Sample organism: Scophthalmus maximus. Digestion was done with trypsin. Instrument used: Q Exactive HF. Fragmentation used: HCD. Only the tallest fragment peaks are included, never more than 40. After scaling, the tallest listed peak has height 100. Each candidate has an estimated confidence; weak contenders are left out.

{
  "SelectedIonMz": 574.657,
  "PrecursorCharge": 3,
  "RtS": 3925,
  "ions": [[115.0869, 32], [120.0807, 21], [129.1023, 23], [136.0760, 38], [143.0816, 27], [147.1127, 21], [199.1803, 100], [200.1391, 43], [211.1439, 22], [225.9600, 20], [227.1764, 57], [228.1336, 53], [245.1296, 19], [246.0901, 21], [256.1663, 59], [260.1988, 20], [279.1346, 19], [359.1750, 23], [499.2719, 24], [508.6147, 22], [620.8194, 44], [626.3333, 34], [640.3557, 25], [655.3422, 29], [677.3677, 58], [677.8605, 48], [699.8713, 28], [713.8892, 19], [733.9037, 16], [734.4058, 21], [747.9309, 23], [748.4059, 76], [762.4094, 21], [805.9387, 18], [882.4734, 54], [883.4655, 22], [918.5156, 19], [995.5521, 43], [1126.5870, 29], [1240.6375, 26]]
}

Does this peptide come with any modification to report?
No modification to report.

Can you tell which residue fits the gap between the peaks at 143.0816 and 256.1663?
The difference is 113.0847, which corresponds to leucine or isoleucine (L/I), residue mass 113.0841.

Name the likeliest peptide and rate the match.
AALILNMINLHEELK
How sure: 99%

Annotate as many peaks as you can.
- 256.17: b3
- 677.37: y11^2
- 882.47: y7
- 620.82: y10^2
- 995.55: y8
- 115.09: a2
- 1126.59: y9
- 655.34: y5
- 143.08: b2
- 1240.64: y10
- 359.18: internal LNM
- 129.10: y1-H2O
- 147.11: y1
- 734.41: y12^2 iso1
- 260.20: y2
- 733.90: y12^2

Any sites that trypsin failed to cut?
Count: 0.

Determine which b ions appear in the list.
b2 and b3.

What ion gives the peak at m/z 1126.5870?
The peak at m/z 1126.5870 belongs to y9, i.e. the last 9 residues (MINLHEELK), charge 1+.

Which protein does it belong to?
B30.2/SPRY domain-containing protein (si:ch211-14a17.10, A0A8D3E3G7), residues 507 to 521 (not unique: other genes encoding it, 1).